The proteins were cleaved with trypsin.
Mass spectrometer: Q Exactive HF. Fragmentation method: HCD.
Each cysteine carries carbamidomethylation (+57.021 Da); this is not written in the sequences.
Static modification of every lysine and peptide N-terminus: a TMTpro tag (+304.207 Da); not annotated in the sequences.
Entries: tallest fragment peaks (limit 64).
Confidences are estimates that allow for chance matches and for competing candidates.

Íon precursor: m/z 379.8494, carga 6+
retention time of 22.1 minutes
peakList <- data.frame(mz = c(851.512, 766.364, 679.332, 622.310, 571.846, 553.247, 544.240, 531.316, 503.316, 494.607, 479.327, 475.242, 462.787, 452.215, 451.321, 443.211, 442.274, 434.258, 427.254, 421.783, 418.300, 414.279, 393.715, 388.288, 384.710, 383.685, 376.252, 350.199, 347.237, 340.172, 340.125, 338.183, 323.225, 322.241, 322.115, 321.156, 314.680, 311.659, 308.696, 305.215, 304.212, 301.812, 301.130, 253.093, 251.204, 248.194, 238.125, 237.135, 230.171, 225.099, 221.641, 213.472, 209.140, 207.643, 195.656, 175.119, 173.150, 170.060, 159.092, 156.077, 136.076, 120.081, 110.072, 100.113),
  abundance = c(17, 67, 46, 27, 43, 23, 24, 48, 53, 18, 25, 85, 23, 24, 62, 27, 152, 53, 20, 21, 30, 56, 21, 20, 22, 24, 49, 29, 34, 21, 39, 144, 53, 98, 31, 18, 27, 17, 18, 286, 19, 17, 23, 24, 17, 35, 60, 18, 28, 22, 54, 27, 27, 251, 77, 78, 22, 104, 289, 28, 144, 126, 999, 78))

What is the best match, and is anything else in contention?
#1 HWASM[+15.9949]HVSDHSGFHYR (99%)

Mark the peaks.
175.119 -> y1, 338.183 -> y2, 475.242 -> y3, 238.125 -> y3^2, 622.310 -> y4, 311.659 -> y4^2, 679.332 -> y5, 340.172 -> y5^2, 766.364 -> y6, 383.685 -> y6^2, 452.215 -> y7^2, 301.812 -> y7^3, 553.247 -> y9^2, 442.274 -> b1, 221.641 -> b1^2, 314.680 -> b2^2, 350.199 -> b3^2, 393.715 -> b4^2, 321.156 -> y2-NH3, 443.211 -> y7-H2O^2, 544.240 -> y9-H2O^2, 384.710 -> b4-H2O^2, 414.279 -> a1, 209.140 -> int. HV-CO, 225.099 -> int. HS, 237.135 -> int. HV, 253.093 -> int. DH, 301.130 -> int. HY, 322.115 -> int. SDH-H2O, 340.125 -> int. SDH, 110.072 -> Imm-H, 120.081 -> Imm-F, 136.076 -> Imm-Y, 159.092 -> Imm-W, 305.215 -> tag ion

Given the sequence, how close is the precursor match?
The m/z calculates to 379.8491, so the error is +0.8 ppm.

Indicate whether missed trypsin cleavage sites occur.
Missed sites: 0.

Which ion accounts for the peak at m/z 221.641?
m/z 221.641 is identified as b1^2, representing the first residue (H), charge 2+.